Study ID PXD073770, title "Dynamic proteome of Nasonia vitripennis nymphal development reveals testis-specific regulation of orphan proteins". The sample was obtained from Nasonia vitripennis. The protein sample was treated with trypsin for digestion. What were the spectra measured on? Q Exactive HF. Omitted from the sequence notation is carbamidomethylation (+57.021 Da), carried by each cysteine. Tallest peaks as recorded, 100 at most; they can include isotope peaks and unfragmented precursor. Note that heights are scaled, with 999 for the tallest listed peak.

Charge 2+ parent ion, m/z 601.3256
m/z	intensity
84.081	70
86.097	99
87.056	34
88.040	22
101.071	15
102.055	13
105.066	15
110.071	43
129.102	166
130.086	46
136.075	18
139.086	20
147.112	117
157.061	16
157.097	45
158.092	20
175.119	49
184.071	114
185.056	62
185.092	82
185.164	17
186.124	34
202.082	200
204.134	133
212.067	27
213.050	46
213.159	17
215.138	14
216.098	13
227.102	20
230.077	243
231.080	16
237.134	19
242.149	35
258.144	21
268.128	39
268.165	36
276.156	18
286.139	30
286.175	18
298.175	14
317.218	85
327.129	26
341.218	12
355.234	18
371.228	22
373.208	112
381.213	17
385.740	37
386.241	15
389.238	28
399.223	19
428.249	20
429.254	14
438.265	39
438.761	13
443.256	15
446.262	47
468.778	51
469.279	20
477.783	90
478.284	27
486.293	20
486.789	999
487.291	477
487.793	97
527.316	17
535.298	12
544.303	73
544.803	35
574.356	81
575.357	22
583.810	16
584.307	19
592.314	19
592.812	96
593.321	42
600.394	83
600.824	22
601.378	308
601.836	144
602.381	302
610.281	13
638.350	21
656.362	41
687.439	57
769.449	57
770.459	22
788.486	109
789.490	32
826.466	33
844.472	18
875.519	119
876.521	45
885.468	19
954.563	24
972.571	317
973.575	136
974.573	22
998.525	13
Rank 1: NDPSTIKELGK
Confidence: 99%
Chemical formula: C51H88N14O19 | Theoretical neutral mass: 1200.6350 Da | Mass error: +1.4 ppm | Matched intensity: 70% | Bond coverage: 10 of 10 | Protein match: Uncharacterized protein (100114100, A0A7M7M7X9) | Neutral mass: 1200.637 Da
Ion assignments: 84.08 [immonium K-NH3], 86.10 [immonium L/I], 87.06 [a1+], 88.04 [immonium D], 102.06 [immonium E], 129.10 [y1-H2O+], 130.09 [y1-NH3+], 147.11 [y1+], 157.10 [int PS-CO], 185.09 [int PS], 186.12 [y2-H2O+], 202.08 [a2+], 204.13 [y2+], 212.07 [b2-H2O+], 213.05 [b2-NH3+], 215.14 [int TI], 230.08 [b2+], 231.08 [b2+ iso1], 258.14 [int KE], 268.13 [int PST-H2O], 286.14 [int PST], 317.22 [y3+], 327.13 [b3+], 371.23 [int IKE], 385.74 [y7-H2O++], 386.24 [y7-H2O++ iso1], 399.22 [int PSTI], 428.25 [y4-H2O+], 438.27 [y8++], 446.26 [y4+], 477.78 [y9-H2O++], 478.28 [y9-H2O++ iso1], 486.79 [y9++], 487.29 [y9++ iso1], 487.79 [y9++ iso2], 527.32 [int PSTIK], 535.30 [y10-H2O++], 544.30 [y10++], 544.80 [y10++ iso1], 574.36 [y5+], 575.36 [y5+ iso1], 592.31 [precursor-H2O++], 592.81 [precursor-NH3++], 610.28 [b6-H2O+], 656.36 [int PSTIKE], 687.44 [y6+], 788.49 [y7+], 789.49 [y7+ iso1], 875.52 [y8+], 876.52 [y8+ iso1], 954.56 [y9-H2O+], 972.57 [y9+], 973.58 [y9+ iso1], 974.57 [y9+ iso2]